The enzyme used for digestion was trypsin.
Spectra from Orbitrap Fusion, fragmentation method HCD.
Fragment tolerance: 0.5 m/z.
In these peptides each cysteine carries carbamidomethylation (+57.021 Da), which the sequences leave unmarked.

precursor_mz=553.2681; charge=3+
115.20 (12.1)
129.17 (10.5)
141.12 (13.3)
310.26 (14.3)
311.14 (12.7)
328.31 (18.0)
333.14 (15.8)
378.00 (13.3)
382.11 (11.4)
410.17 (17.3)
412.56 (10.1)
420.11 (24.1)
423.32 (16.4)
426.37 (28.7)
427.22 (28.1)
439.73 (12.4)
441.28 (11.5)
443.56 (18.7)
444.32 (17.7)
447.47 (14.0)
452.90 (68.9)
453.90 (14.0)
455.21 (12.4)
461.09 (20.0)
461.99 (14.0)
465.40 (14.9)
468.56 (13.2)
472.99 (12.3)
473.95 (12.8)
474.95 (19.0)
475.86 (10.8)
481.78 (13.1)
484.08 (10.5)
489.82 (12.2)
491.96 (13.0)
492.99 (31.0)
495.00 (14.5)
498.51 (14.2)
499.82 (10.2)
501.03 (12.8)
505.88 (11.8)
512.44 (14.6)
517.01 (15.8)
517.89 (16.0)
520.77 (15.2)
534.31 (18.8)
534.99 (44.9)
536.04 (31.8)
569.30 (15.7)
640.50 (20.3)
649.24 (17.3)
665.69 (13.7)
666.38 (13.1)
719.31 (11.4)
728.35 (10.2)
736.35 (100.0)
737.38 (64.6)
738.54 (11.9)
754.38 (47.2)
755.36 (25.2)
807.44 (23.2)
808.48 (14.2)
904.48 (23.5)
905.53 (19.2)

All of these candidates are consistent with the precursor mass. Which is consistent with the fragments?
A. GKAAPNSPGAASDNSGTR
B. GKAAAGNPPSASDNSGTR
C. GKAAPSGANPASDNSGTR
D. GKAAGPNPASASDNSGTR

C, GKAAPSGANPASDNSGTR.

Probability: 99%
Matched peaks: 736.35 (y7) | 452.90 (y9^2) | 754.38 (b9) | 426.37 (b10^2) | 755.36 (b9 iso1) | 420.11 (y4) | 904.48 (y9) | 807.44 (y8) | 640.50 (b8) | 534.31 (y5) | 328.31 (b4) | 649.24 (y6) | 333.14 (y3) | 569.30 (b7) | 512.44 (b6) | 310.26 (b4-H2O) | 808.48 (y8 iso1) | 378.00 (b9^2) | 719.31 (y7-NH3) | 129.17 (b3^2)